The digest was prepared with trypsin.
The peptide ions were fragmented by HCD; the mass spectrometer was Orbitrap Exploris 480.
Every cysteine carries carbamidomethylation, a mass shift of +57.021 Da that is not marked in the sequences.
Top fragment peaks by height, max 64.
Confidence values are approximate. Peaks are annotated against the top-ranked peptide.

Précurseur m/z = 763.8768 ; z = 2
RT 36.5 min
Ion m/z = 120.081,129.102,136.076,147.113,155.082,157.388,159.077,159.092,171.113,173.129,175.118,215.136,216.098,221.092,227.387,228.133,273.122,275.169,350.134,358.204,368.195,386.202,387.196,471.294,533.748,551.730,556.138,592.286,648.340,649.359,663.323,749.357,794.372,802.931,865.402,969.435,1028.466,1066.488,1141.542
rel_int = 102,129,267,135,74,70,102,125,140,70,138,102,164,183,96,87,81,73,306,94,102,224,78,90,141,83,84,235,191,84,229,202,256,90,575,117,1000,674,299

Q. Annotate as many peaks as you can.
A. 175.118 = y1 +R | 592.286 = y5 | 663.323 = y6 +A | 794.372 = y7 +M | 865.402 = y8 +A | 1028.466 = y9 +Y | 1141.542 = y10 +I | 171.113 = b2 +LG | 386.202 = b4 +SQ | 387.196 = y3-NH3 | 368.195 = b4-H2O | 216.098 = internal SQ | 136.076 = Y immonium

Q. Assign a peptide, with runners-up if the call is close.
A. LGSQIYAMAGMQTR
Conf.: very strong

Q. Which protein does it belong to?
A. Cytochrome bo(3) ubiquinol oxidase subunit 2 (cyoA, P0ABJ1, Escherichia coli), residues 179 to 192.

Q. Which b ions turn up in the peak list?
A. b2 and b4.

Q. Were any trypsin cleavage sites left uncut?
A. It has none.

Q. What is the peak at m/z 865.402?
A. m/z: 865.402 | Ion: y8 | Description: the last 8 residues (AMAGMQTR), charge 1+